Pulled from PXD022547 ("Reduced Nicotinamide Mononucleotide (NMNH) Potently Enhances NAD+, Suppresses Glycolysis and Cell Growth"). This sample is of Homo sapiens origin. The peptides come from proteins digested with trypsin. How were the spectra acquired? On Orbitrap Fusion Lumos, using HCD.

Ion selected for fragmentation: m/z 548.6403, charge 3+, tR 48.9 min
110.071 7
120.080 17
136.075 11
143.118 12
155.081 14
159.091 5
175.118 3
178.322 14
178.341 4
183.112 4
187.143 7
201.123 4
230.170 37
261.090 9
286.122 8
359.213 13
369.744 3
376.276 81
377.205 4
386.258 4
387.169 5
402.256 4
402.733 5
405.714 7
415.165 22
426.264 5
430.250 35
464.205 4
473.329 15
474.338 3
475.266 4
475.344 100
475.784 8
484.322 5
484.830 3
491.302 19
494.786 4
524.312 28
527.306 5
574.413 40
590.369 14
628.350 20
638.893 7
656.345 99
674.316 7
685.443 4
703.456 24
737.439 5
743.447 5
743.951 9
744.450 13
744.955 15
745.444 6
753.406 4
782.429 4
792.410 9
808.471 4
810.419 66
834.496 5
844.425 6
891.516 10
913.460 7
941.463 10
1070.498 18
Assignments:
- y1 +K(tmt), 376.28
- y2 +V, 475.34
- y3 +V, 574.41
- y4 +E, 703.46
- y5 +M, 834.50
- y6 +G, 891.52
- y7 2+ +P, 494.79
- b1 +(tmt)-E, 359.21
- b2 +A, 430.25
- b3 +P, 527.31
- b4 +E, 656.35
- b6 +PG, 810.42
- b7 +M, 941.46
- b8 +E, 1070.50
- y4-H2O, 685.44
- b6-H2O, 792.41
- a2, 402.26
- a4, 628.35
- a6, 782.43
- a7, 913.46
- int. PG, 155.08
- int. ME, 261.09
- int. PGM, 286.12
- int. EPGM, 415.17
- cleaved tag, 230.17
Peptide call: (tmt)-EAPEPGMEVVK(tmt)
ID confidence: almost certain
Formula: C67[13C]8H124N14[15N]2O22S | Precursor error: -0.9 ppm | Share of listed intensity explained: 68% | Protein: Phosphoribosylformylglycinamidine synthase (PFAS, O15067) | Organism: Homo sapiens | Measured neutral mass: 1642.899 Da | Stretches of unproven order: none